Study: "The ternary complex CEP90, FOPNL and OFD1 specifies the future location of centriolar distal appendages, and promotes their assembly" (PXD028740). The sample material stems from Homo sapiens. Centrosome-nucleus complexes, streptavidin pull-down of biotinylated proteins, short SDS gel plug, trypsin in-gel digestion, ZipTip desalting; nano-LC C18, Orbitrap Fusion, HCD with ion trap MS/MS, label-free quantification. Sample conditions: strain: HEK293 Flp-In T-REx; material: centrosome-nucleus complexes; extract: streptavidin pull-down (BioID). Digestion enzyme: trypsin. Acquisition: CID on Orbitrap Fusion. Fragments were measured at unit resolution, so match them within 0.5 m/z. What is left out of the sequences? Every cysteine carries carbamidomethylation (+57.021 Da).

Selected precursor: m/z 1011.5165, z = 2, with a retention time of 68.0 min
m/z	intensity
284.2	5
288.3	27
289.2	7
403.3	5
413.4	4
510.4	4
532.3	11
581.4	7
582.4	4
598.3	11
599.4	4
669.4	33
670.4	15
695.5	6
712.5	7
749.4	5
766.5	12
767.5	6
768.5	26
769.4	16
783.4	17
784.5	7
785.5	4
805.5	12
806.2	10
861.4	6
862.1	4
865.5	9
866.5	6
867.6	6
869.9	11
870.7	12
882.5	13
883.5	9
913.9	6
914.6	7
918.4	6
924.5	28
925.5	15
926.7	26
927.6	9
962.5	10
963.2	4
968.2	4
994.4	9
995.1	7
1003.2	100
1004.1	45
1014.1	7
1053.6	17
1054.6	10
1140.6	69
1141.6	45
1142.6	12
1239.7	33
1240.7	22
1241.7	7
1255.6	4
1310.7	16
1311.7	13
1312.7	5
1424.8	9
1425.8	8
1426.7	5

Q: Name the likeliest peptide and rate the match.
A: VALENANAVSEGVVHEDLR (99%)

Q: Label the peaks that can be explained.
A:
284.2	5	b3
288.3	27	y2
289.2	7	?
403.3	5	y3
413.4	4	b4
510.4	4	b5-NH3
532.3	11	y4
581.4	7	b6-NH3
582.4	4	?
598.3	11	b6
599.4	4	b6 isotope
669.4	33	y5
670.4	15	y5 isotope
695.5	6	b7-NH3
712.5	7	b7
749.4	5	?
766.5	12	b8-NH3
767.5	6	b8-NH3 isotope
768.5	26	y6
769.4	16	y6 isotope
783.4	17	b8
784.5	7	b8 isotope
785.5	4	?
805.5	12	y15 2+
806.2	10	?
861.4	6	?
862.1	4	?
865.5	9	b9-NH3
866.5	6	b9-NH3 isotope
867.6	6	y7
869.9	11	y16 2+
870.7	12	?
882.5	13	b9
883.5	9	b9 isotope
913.9	6	?
914.6	7	?
918.4	6	?
924.5	28	y8
925.5	15	y8 isotope
926.7	26	y17 2+
927.6	9	?
962.5	10	?
963.2	4	?
968.2	4	?
994.4	9	?
995.1	7	?
1003.2	100	?
1004.1	45	?
1014.1	7	?
1053.6	17	y9
1054.6	10	y9 isotope
1140.6	69	y10
1141.6	45	y10 isotope
1142.6	12	?
1239.7	33	y11
1240.7	22	y11 isotope
1241.7	7	?
1255.6	4	?
1310.7	16	y12
1311.7	13	y12 isotope
1312.7	5	?
1424.8	9	y13
1425.8	8	y13 isotope
1426.7	5	?

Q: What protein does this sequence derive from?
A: Nucleolar protein 56 (NOP56, O00567), residues 59 to 77.

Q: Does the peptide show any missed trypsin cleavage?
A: None present.

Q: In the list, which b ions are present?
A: b3, b4, b6, b7, b8 and b9.